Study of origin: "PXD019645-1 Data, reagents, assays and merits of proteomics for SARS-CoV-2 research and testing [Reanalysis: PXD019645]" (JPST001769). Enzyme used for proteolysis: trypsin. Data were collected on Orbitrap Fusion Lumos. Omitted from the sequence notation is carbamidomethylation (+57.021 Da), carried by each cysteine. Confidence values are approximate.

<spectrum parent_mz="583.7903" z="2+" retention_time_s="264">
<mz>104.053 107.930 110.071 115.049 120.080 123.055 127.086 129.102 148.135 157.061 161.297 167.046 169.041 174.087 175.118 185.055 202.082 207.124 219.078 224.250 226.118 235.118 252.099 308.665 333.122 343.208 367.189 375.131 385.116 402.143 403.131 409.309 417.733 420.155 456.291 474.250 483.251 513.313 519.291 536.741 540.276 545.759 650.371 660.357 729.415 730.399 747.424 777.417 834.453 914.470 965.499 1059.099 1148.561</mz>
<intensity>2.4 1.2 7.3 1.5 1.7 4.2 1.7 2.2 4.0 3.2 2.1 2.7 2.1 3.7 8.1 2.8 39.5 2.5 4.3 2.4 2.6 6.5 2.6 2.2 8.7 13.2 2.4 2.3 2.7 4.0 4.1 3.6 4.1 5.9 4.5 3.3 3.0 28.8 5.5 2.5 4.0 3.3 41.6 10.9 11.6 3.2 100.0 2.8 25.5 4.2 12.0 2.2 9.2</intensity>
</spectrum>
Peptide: SNMSPHGLPAR
Assignment confidence: low, 50%
Close rivals: SNMSPHGIPAR (low, 50%)
Observed mass: 1165.566 Da
Explained peaks (best match): {"747.424": "y7", "650.371": "y6", "202.082": "b2", "513.313": "y5", "834.453": "y8", "343.208": "y3", "965.499": "y9", "333.122": "b3", "175.118": "y1", "110.071": "imm. H", "235.118": "PH internal", "420.155": "b4", "456.291": "y4", "219.078": "MS internal", "403.131": "b4-NH3", "417.733": "y8++", "402.143": "b4-H2O", "540.276": "y10++", "174.087": "a2", "474.250": "y9-H2O++", "730.399": "y7-NH3", "483.251": "y9++", "185.055": "b2-NH3", "207.124": "PH-CO internal", "104.053": "imm. M"}